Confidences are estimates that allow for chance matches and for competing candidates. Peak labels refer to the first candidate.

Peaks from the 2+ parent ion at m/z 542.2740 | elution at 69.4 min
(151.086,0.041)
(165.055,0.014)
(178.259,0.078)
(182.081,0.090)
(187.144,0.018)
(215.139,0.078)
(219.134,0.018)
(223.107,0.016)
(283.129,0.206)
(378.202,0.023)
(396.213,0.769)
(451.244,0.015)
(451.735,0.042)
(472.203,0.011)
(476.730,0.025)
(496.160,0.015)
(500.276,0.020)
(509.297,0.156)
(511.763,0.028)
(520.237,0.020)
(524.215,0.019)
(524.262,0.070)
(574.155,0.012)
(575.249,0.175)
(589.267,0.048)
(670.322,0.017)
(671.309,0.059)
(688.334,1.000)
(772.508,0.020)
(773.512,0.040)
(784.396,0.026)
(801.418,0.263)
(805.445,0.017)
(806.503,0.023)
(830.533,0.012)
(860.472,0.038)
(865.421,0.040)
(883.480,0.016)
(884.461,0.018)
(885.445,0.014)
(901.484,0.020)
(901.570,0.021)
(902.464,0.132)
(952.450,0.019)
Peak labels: y1 = 182.081, y2 = 283.129, y3 = 396.213, y4 = 509.297, b5 = 575.249, b6 = 688.334, b7 = 801.418, b8 = 902.464, y3-18 = 378.202, y7-18 = 805.445, b6-18 = 670.322, b6-17 = 671.309, b7-17 = 784.396, b8-18 = 884.461, b8-17 = 885.445, int IT-28 = 187.144, int IT = 215.139
Peptide call: MESNLIITY
Probability: 98%
Mods: none | Chemical formula: C48H78N10O16S | Mass error: +1.5 ppm | Share of listed intensity explained: 81% | Cleavages seen: 4 of 8 | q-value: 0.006 | Organism: Homo sapiens | Neutral mass: 1082.533 Da | Residues the ladder does not order: M1-L5

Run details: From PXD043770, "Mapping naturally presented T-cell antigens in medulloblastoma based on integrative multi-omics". The biological source of the sample is Homo sapiens. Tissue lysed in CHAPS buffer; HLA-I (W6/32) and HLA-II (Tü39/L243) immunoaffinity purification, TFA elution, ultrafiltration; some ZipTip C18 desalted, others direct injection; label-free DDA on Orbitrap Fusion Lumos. Experimental condition: material: brain tumor tissue; clinical group: medulloblastoma; extract: HLA class I immunoprecipitation (W6/32). The peptides were analyzed without enzymatic digestion. Instrument: Orbitrap Fusion Lumos; fragmentation: CID.